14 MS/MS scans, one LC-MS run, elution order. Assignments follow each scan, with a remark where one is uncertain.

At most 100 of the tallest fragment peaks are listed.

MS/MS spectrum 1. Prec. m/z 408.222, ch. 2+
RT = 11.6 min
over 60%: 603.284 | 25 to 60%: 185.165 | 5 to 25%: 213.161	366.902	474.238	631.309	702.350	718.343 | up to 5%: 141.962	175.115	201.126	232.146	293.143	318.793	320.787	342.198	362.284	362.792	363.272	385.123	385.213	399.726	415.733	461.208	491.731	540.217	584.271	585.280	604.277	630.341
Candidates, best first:
- LVEGGGQR: 45%
- IVEGGGQR: 45%
These differ only by I and L, which have the same mass.
Explained peaks (first sequence):
474.24,y(5)
603.28,y(6)
702.35,y(7)
213.16,b(2)
342.20,b(3)
585.28,y(6)-H2O
293.14,y(6)-H2O^2+
185.17,a(2)

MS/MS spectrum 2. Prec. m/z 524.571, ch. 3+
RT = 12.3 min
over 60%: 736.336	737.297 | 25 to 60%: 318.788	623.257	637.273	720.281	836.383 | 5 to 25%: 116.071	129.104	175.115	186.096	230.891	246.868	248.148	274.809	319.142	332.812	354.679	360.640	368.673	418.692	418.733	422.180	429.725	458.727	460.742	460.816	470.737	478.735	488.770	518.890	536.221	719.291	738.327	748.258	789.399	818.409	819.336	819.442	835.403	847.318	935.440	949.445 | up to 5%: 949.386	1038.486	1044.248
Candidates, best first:
- NADHQAVVNSNC(+57.02)SR: 90%
Explained peaks:
422.18,y(3)
536.22,y(4)
623.26,y(5)
737.30,y(6)
836.38,y(7)
418.69,y(7)^2+
935.44,y(8)
637.27,b(6)
319.14,b(6)^2+
736.34,b(7)
368.67,b(7)^2+
835.40,b(8)
949.45,b(9)
719.29,y(6)-H2O
720.28,y(6)-NH3
360.64,y(6)-NH3^2+
819.34,y(7)-NH3
518.89,p-NH3^3+

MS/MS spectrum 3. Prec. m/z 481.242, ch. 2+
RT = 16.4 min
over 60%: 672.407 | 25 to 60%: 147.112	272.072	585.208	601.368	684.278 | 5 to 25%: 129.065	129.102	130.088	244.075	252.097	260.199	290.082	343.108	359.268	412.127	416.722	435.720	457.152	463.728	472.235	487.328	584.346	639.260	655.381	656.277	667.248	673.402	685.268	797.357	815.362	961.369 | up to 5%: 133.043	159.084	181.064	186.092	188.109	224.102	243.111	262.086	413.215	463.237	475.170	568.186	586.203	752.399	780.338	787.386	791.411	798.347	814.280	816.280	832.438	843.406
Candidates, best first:
- EC(+57.02)ANQVIK: 99%
Explained peaks:
147.11,y(1)
260.20,y(2)
359.27,y(3)
487.33,y(4)
601.37,y(5)
672.41,y(6)
832.44,y(7)
416.72,y(7)^2+
290.08,b(2)
475.17,b(4)
815.36,b(7)
129.10,y(1)-H2O
130.09,y(1)-NH3
584.35,y(5)-NH3
655.38,y(6)-NH3
272.07,b(2)-H2O
343.11,b(3)-H2O
457.15,b(4)-H2O
585.21,b(5)-H2O
586.20,b(5)-NH3
684.28,b(6)-H2O
685.27,b(6)-NH3
797.36,b(7)-H2O
798.35,b(7)-NH3
262.09,a(2)
787.39,a(7)
472.24,p-H2O^2+
243.11,int NQ
413.22,int ANQV
133.04,immonium C(cam)

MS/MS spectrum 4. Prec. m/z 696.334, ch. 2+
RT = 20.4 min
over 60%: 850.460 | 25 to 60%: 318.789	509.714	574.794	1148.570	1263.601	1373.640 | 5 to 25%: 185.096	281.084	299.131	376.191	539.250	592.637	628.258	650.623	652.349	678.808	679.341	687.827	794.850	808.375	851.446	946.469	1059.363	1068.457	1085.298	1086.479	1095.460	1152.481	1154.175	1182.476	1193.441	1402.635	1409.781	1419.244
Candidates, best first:
- QDPSNPTLYSNR: 90%
Explained peaks:
376.19,y(3)
539.25,y(4)
652.35,y(5)
1148.57,y(10)
574.79,y(10)^2+
1263.60,y(11)
946.47,y(8)-H2O
1086.48,b(10)-NH3
687.83,p-NH3^2+

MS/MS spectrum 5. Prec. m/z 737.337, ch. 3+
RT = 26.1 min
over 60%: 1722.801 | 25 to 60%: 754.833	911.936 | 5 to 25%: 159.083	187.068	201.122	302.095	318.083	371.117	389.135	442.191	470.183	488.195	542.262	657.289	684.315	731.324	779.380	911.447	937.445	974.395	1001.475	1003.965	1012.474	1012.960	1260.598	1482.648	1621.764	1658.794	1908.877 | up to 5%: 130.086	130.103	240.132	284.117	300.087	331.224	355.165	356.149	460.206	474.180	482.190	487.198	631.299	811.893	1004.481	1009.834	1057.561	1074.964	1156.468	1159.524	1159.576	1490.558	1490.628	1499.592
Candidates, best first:
- ADDSVTLTM(+15.99)TGTTDKDGFYR: 99%
Explained peaks:
542.26,y(4)
657.29,y(5)
1001.48,y(8)
1159.52,y(10)
1260.60,y(11)
754.83,y(13)^2+
1621.76,y(14)
1722.80,y(15)
911.45,y(16)^2+
1908.88,y(17)
1012.47,y(18)^2+
187.07,b(2)
302.10,b(3)
389.14,b(4)
488.20,b(5)
442.19,y(7)-NH3^2+
1490.63,y(13)-H2O
1658.79,y(15)-CH4SO
1003.97,y(18)-NH3^2+
371.12,b(4)-H2O
470.18,b(5)-H2O
684.32,b(7)-H2O
731.32,p-H2O^3+
201.12,int VT

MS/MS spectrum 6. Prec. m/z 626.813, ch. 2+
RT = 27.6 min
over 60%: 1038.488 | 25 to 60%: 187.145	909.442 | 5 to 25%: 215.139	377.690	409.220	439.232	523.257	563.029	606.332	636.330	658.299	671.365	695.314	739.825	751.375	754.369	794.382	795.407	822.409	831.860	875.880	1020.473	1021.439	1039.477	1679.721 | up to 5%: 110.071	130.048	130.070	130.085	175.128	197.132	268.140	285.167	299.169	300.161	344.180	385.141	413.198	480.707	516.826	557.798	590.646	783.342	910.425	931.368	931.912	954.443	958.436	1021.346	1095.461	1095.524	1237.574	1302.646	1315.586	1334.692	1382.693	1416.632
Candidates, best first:
- TIESADLNFSR: 99%
Explained peaks:
409.22,y(3)
523.26,y(4)
751.38,y(6)
822.41,y(7)
909.44,y(8)
1038.49,y(9)
215.14,b(2)
344.18,b(3)
1020.47,y(9)-H2O
197.13,b(2)-H2O
413.20,b(4)-H2O
187.15,a(2)

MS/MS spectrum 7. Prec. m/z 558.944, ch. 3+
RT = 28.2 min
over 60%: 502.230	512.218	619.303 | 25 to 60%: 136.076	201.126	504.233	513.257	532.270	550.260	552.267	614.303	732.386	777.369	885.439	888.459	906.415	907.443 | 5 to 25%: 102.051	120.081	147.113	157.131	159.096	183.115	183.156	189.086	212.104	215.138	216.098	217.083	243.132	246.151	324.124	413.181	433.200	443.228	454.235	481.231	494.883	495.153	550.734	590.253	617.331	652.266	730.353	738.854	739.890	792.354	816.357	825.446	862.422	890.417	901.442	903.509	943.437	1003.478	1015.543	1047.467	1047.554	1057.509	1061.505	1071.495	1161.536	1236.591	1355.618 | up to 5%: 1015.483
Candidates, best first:
- VTAAAAEAEELSVEER: 90%
Explained peaks:
433.20,y(3)
532.27,y(4)
619.30,y(5)
732.39,y(6)
1061.51,y(9)
201.13,b(2)
614.30,b(7)
943.44,b(10)
183.12,b(2)-H2O

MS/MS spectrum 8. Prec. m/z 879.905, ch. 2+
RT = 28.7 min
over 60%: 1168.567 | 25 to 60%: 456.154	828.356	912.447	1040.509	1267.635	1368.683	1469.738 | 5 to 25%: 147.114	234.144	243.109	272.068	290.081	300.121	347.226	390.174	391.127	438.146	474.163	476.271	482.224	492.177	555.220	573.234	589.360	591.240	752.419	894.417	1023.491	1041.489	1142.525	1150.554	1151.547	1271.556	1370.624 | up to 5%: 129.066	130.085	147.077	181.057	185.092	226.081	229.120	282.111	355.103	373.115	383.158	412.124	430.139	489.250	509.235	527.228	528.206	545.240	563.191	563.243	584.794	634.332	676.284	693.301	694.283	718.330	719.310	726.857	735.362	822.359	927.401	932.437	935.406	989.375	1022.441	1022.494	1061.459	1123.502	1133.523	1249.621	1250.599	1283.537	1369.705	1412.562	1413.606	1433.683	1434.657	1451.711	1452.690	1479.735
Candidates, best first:
- EC(+57.02)TTVQQC(+57.02)YIELSK: 99%
Explained peaks:
147.11,y(1)
234.14,y(2)
347.23,y(3)
476.27,y(4)
589.36,y(5)
752.42,y(6)
912.45,y(7)
1040.51,y(8)
1168.57,y(9)
584.79,y(9)^2+
1267.64,y(10)
634.33,y(10)^2+
1368.68,y(11)
1469.74,y(12)
735.36,y(12)^2+
290.08,b(2)
391.13,b(3)
492.18,b(4)
591.24,b(5)
719.31,b(6)
1283.54,b(10)
1412.56,b(11)
130.09,y(1)-NH3
1022.49,y(8)-H2O
1023.49,y(8)-NH3
1150.55,y(9)-H2O
1151.55,y(9)-NH3
1249.62,y(10)-H2O
1250.60,y(10)-NH3
1451.71,y(12)-H2O
1452.69,y(12)-NH3
726.86,y(12)-NH3^2+
272.07,b(2)-H2O
373.12,b(3)-H2O
474.16,b(4)-H2O
573.23,b(5)-H2O
989.38,b(8)-H2O

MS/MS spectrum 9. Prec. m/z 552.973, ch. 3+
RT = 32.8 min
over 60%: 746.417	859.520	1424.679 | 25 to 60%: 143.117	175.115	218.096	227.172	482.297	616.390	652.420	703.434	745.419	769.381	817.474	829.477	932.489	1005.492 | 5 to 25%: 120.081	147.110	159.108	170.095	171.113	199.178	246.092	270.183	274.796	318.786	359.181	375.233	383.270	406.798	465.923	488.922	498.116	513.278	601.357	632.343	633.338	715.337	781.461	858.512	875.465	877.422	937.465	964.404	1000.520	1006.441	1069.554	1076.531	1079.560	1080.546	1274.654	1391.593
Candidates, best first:
- AVVIDNLDNSSVVAIK: 90%
Explained peaks:
147.11,y(1)
703.43,y(7)
817.47,y(8)
932.49,y(9)
1274.65,y(12)
171.11,b(2)
270.18,b(3)
383.27,b(4)
937.47,b(9)-NH3
143.12,a(2)

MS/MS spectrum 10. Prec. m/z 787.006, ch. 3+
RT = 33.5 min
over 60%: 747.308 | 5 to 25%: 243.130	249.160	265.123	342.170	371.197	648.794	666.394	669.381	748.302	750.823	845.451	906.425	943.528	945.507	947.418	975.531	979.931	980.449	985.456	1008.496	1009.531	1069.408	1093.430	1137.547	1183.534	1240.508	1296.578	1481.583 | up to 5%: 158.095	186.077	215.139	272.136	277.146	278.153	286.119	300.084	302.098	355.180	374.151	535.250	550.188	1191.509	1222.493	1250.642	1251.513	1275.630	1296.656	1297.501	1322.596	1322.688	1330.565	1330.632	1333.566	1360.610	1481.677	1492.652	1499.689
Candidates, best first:
- LGSPEESYDDFTASLPADEC(+57.02)R: 60%
- something else: 40%
Explained peaks:
747.31,y(6)
374.15,y(6)^2+
947.42,y(8)
1093.43,b(10)
1240.51,b(11)
158.10,y(1)-NH3
1222.49,b(11)-H2O
1481.58,b(14)-H2O

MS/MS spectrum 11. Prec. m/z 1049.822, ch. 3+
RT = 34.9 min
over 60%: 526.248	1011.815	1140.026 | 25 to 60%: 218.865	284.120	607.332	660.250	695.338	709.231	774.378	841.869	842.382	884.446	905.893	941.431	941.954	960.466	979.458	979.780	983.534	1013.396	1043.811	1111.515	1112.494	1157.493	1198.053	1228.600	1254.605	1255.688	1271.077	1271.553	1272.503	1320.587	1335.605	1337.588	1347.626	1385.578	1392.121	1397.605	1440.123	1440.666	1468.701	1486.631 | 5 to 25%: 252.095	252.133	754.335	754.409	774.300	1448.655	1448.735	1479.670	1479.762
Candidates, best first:
- NPGPLQFDGPGADAKPVTLC(+57.02)VEDQDYMGR: 90%
Explained peaks:
526.25,y(4)
1013.40,y(8)
1272.50,y(10)
1385.58,y(11)
1486.63,y(12)
841.87,y(14)^2+
941.43,y(16)^2+
1111.52,y(20)^2+
1140.03,y(21)^2+
1271.08,y(23)^2+
1468.70,y(27)^2+
979.46,y(27)^3+
1011.82,y(28)^3+
607.33,b(6)
1337.59,b(14)
252.10,b(3)-NH3
1320.59,b(14)-NH3
1448.66,b(15)-NH3
1043.81,p-H2O^3+
252.13,int PGP

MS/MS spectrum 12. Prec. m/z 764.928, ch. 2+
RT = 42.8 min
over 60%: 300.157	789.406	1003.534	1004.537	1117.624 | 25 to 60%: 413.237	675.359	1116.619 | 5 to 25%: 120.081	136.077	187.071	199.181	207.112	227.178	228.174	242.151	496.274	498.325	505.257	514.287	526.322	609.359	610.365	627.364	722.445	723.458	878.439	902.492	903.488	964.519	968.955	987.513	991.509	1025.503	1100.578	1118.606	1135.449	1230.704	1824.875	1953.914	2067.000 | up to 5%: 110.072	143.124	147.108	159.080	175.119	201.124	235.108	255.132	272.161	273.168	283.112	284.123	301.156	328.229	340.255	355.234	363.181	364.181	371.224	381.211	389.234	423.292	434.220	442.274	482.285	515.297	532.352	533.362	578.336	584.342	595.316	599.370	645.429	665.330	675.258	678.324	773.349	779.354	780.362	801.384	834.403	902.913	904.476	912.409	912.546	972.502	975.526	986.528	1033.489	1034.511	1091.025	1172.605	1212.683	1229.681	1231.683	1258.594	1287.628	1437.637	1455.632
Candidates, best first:
- DALLITINGIAAGMR: 99%
Explained peaks:
175.12,y(1)
363.18,y(3)
434.22,y(4)
505.26,y(5)
675.36,y(7)
789.41,y(8)
902.49,y(9)
1003.53,y(10)
1116.62,y(11)
1229.68,y(12)
187.07,b(2)
300.16,b(3)
413.24,b(4)
526.32,b(5)
627.36,b(6)
986.53,y(10)-NH3
1212.68,y(12)-NH3
609.36,b(6)-H2O
722.45,b(7)-H2O
272.16,a(3)
498.33,a(5)
242.15,int GIA

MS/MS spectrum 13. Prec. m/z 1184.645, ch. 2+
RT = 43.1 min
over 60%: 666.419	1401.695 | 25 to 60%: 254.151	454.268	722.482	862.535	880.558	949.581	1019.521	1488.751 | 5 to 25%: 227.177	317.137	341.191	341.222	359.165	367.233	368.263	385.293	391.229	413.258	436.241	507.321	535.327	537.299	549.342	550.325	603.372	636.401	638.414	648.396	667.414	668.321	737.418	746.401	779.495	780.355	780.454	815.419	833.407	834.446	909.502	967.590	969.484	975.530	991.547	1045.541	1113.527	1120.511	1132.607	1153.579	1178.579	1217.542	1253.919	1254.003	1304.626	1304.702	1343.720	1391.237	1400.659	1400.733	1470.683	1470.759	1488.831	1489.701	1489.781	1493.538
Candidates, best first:
- GPVLSLVITSPGDIWSGSEGGVIK: 85%
- something else: 15%
Explained peaks:
746.40,y(8)
1019.52,y(10)
1132.61,y(11)
1304.63,y(13)
1401.70,y(14)
1488.75,y(15)
254.15,b(3)
367.23,b(4)
454.27,b(5)
666.42,b(7)
779.50,b(8)
880.56,b(9)
967.59,b(10)
815.42,y(9)-H2O
549.34,b(6)-H2O
648.40,b(7)-H2O
862.54,b(9)-H2O
949.58,b(10)-H2O

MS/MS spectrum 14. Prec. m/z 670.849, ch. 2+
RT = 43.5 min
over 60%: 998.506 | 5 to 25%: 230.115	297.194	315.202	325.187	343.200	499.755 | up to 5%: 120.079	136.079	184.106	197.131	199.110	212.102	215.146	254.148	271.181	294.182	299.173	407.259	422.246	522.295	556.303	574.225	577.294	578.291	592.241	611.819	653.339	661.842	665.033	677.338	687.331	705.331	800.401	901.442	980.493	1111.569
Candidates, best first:
- AGTLPTFMDIFK: 99%
Explained peaks:
294.18,y(2)
407.26,y(3)
522.30,y(4)
653.34,y(5)
800.40,y(6)
901.44,y(7)
998.51,y(8)
499.76,y(8)^2+
1111.57,y(9)
556.30,y(9)^2+
230.12,b(3)
343.20,b(4)
980.49,y(8)-H2O
212.10,b(3)-H2O
325.19,b(4)-H2O
422.25,b(5)-H2O
315.20,a(4)
661.84,p-H2O^2+
199.11,int PT
705.33,int PTFMDI
120.08,immonium F

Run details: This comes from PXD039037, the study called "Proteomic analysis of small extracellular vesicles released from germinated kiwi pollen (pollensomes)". The material is from Actinidia chinensis. EVs pelleted by ultracentrifugation (100000 g) from germination medium, lysed in RIPA, S-trap trypsin digestion, RP-HPLC (C18 microflow) on TripleTOF 6600+, data-dependent acquisition (Top 30). The sample: material: extracellular vesicles from pollen; treatment: germinated pollen; medium: germination medium (10% sucrose, boric acid, calcium nitrate). Proteolysis: trypsin. MS/MS acquired on TripleTOF 6600.